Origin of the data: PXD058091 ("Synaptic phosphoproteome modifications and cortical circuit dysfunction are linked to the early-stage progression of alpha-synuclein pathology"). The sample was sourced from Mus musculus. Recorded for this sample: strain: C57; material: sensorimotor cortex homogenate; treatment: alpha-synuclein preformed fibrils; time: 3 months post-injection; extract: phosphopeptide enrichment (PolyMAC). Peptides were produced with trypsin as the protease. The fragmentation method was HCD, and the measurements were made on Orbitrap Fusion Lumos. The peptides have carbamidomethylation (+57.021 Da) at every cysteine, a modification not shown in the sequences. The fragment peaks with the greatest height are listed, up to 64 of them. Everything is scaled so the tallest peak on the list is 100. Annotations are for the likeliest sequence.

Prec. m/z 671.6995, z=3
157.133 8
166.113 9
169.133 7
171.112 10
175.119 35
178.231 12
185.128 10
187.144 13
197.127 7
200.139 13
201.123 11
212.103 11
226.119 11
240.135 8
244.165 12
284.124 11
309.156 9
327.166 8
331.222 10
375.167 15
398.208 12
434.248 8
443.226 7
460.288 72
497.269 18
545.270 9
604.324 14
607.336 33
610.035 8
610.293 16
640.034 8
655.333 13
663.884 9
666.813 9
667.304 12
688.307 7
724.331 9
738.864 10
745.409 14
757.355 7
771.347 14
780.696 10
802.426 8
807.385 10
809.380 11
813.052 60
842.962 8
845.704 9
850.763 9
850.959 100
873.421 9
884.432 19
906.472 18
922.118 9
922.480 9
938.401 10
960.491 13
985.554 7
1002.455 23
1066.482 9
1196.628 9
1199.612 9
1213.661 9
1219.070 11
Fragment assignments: {"175.119": "y1 +R", "1213.661": "y10", "607.336": "y10++", "663.884": "y11++ +I", "745.409": "y12++ +Y", "802.426": "y13++ +N", "850.959": "y14++ +P", "185.128": "b2 +IA", "1196.628": "y10-NH3", "906.472": "y15-NH3++", "157.133": "a2", "309.156": "internal PTQ-H2O", "327.166": "internal PTQ", "375.167": "internal PNY"}
Match: IAQPNYIPTQQDVLRTR
Chance of being right: 0.90
Calculated mass: 2012.0803 Da | Backbone bonds with an ion: 7 of 16 | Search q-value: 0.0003 | Protein: Guanine nucleotide-binding protein G(i) subunit alpha-1 (Gnai1, B2RSH2) | Species: Mus musculus | Measured neutral mass: 2012.077 Da | Stretches of unproven order: I1-A2, P8-T16